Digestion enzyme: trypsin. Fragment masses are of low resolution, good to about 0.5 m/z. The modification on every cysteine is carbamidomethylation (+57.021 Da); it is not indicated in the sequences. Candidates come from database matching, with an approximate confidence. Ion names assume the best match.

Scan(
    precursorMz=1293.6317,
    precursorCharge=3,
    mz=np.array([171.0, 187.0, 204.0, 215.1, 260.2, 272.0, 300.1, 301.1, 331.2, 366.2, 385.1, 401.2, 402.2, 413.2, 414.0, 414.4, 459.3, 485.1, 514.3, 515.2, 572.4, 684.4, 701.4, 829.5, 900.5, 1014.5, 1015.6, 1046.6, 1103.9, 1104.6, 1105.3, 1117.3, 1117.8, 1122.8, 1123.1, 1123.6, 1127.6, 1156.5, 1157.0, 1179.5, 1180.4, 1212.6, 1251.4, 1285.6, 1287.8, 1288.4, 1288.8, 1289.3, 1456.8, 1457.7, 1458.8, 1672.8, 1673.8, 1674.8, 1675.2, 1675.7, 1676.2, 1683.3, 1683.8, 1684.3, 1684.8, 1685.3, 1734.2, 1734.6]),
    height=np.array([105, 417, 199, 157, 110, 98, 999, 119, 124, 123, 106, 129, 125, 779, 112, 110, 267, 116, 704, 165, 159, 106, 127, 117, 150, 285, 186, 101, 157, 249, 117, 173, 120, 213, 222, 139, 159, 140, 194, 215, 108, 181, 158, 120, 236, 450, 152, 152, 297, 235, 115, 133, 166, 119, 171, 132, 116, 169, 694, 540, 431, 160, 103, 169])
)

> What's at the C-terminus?
Lysine (K).

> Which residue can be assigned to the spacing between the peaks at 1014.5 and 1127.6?
The gap comes to 113.1. The residue that fits is leucine or isoleucine (L/I), residue mass 113.1.

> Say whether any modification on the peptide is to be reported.
Yes, it has acetylation on the N-terminus.

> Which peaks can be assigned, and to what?
260.2 → y(2) +LK
331.2 → y(3) +A
459.3 → y(5) +GA
572.4 → y(6) +L
701.4 → y(7) +E
829.5 → y(8) +Q
900.5 → y(9) +A
1014.5 → y(10) +N
1127.6 → y(11) +I
1285.6 → y(13) +GT
1456.8 → y(15) +GN
1672.8 → y(17) +TD
1683.8 → y(32)++
1734.2 → y(33)++ +T
1156.5 → y(33)+++
171.0 → b(2) +(+42.01)-AG
300.1 → b(3) +E
413.2 → b(4) +L
514.3 → b(5) +T
1046.6 → b(19)++
684.4 → y(7)-NH3
1179.5 → b(11)-H2O
272.0 → a(3)
1287.8 → precursor-H2O+++
414.0 → b(4) M+1
515.2 → b(5) M+1
1015.6 → y(10) M+1
1180.4 → b(11)-H2O M+1
1457.7 → y(15) M+1
1673.8 → y(17) M+1

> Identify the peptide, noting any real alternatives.
(+42.01)-AGELTPEEEAQYKKAFSAVDTDGNGTINAQELGAALK (prob. 99%)

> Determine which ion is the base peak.
You are looking at b(3) at m/z 300.1, which corresponds to the first 3 residues (AGE), charge 1+.

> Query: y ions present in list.
y2, y3, y5, y6, y7, y8, y9, y10, y11, y13, y15, y17, y32 and y33.

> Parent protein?
Calmodulin-like protein 5 (CALML5, Q9NZT1), residues 2 to 38.